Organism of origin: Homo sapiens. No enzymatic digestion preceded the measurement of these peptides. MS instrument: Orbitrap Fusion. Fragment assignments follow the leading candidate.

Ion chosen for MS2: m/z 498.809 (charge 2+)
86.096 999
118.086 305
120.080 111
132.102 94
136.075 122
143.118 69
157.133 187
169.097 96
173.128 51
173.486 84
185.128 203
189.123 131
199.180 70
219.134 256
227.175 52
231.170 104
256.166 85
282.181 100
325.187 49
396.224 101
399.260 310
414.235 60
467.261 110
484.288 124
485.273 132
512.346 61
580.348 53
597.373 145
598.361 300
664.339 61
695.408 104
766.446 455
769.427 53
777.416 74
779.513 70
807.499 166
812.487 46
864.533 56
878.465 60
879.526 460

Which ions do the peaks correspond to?
* 118.086 = y(1)
* 231.170 = y(2)
* 399.260 = y(4)
* 512.346 = y(5)
* 812.487 = y(9)
* 185.128 = b(2)
* 256.166 = b(3)
* 414.235 = b(5)
* 485.273 = b(6)
* 598.361 = b(7)
* 695.408 = b(8)
* 766.446 = b(9)
* 879.526 = b(10)
* 396.224 = b(5)-H2O
* 467.261 = b(6)-H2O
* 580.348 = b(7)-H2O
* 157.133 = a(2)
* 169.097 = int. PA
* 282.181 = int. ALP
* 86.096 = Imm-L/I

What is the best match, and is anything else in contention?
ALAASALPALV - 0.99

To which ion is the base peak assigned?
That peak, m/z 86.096, is Imm-L/I: the immonium ion of leucine or isoleucine.

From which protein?
Large ribosomal subunit protein uL4 (RPL4, P36578), residues 127 to 137.

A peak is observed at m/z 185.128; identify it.
Ion b(2) is the peak at m/z 185.128: the first 2 residues (AL), charge 1+.